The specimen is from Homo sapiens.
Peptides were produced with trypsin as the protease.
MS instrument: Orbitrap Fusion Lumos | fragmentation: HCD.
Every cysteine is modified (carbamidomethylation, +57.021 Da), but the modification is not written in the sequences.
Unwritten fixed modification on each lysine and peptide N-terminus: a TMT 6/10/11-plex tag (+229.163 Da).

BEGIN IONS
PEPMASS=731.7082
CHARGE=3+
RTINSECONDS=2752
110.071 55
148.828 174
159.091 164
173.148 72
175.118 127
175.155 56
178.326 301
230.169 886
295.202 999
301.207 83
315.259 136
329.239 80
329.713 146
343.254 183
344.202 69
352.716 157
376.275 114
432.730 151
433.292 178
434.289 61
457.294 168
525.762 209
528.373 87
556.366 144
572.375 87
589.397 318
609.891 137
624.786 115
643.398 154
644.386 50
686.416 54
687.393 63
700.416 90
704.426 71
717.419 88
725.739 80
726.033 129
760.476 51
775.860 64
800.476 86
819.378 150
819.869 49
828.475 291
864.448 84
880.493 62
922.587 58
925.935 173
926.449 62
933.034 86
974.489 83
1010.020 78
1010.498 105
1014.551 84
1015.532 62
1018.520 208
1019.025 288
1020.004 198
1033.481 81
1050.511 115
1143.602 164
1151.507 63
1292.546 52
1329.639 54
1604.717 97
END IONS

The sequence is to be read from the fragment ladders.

Neutral mass 2192.103 Da (precursor m/z 731.7082, 3+).

y series, C-terminal end first, starting from the mass of water plus a proton (19.018):
y1 175.118: +156.100 = R
y3 589.397: +414.279 = possibly G + K(+229.16) (order not shown)
y4 704.426: +115.029 = tentatively D
y5 864.448: +160.022 = C(+57.02)
y? 1050.511: +186.063 = possibly W, or A + D, or E + G (order not shown)
Last y ion to whole peptide (MH+): 1142.60 = residues not identified by this step

b series | from N-terminus | start H+ (1.007):
b1 343.254: +342.247 = L/I with the terminal +229.16
b2 457.294: +114.040 = N
b3 556.366: +99.072 = V
b4 643.398: +87.032 = S
b5 700.416: +57.018 = G
b6 828.475: +128.059 = Q
b7 1014.551: +186.076 = W
b8 1143.602: +129.051 = E
b? 1604.717: +461.115 = residues not identified by this step
Gap between the last b ion and the whole peptide (MH+, less water): 570.38 = residues not identified by this step

The steps fix LNVSGQWE<gap 186.063>C<gap 115.029><gap 414.279>R, where a mass stands for residues that they leave open. L = Leu or Ile.

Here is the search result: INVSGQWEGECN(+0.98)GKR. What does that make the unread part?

186.063 Da is GE, whose residues add up to 186.064.
115.029 Da is N(+0.98), whose residues add up to 115.027.
414.279 Da is GK(+229.16), whose residues add up to 414.279.
Total: 2192.105 Da calculated, 2192.103 Da from the precursor.

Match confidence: high, 99%
Explained peaks:
  295.202 y3(2+)
  230.169 tag ion
  589.397 y3
  828.475 b6
  525.762 y7(2+)
  343.254 b1
  925.935 y14(2+)
  457.294 b2
  159.091 immonium W
  1143.602 b8
  352.716 y4(2+)
  643.398 b4
  432.730 y5(2+)
  819.378 y12(2+)
  556.366 b3
  315.259 a1
  726.033 p-NH3(3+)
  175.118 y1
  1050.511 y7
  1604.717 b12
  700.416 b5
  572.375 y3-NH3
  528.373 a3
  800.476 a6
  864.448 y5
  1014.551 b7
  1033.481 y7-NH3
  704.426 y4
  344.202 y4-NH3(2+)
  775.860 y11(2+)
  687.393 y4-NH3
  686.416 y4-H2O
  1329.639 b10